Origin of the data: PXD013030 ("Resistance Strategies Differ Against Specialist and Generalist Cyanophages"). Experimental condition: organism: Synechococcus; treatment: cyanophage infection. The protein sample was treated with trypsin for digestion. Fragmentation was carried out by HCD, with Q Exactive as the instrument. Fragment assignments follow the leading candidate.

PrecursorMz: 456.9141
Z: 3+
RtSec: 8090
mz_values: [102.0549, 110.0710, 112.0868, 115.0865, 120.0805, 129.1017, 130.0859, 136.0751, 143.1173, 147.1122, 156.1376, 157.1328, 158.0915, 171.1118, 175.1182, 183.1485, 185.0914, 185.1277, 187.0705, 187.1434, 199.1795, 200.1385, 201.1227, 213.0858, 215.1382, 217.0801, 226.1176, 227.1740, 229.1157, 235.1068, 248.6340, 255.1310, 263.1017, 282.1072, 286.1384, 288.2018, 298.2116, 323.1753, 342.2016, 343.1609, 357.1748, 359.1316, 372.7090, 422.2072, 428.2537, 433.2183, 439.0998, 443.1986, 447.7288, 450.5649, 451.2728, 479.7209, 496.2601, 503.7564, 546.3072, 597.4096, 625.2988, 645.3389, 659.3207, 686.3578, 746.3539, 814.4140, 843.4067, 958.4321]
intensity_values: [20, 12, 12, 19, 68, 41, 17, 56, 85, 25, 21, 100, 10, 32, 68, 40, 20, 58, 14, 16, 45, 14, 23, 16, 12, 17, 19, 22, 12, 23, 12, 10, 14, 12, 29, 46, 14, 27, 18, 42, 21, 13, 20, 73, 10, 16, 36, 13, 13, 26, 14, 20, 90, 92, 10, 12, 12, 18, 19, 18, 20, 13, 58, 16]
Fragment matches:
110.0710 → immonium H
112.0868 → immonium R-NH3
136.0751 → immonium Y
157.1328 → a(2)
158.0915 → y(1)-NH3
175.1182 → y(1)
185.1277 → b(2)
248.6340 → y(4)²⁺
298.2116 → b(3)
342.2016 → internal-LLD
422.2072 → y(7)²⁺
479.7209 → y(8)²⁺
496.2601 → y(4)
659.3207 → y(5)
746.3539 → y(6)
843.4067 → y(7)
958.4321 → y(8)
Candidate: ALLLDPSYPSHR
Probability correct: 0.99
Also possible: -
Theoretical neutral mass: 1367.7197 Da; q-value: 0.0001; Precursor neutral mass: 1367.720 Da; Order taken from the database: A1-L2, P9-H11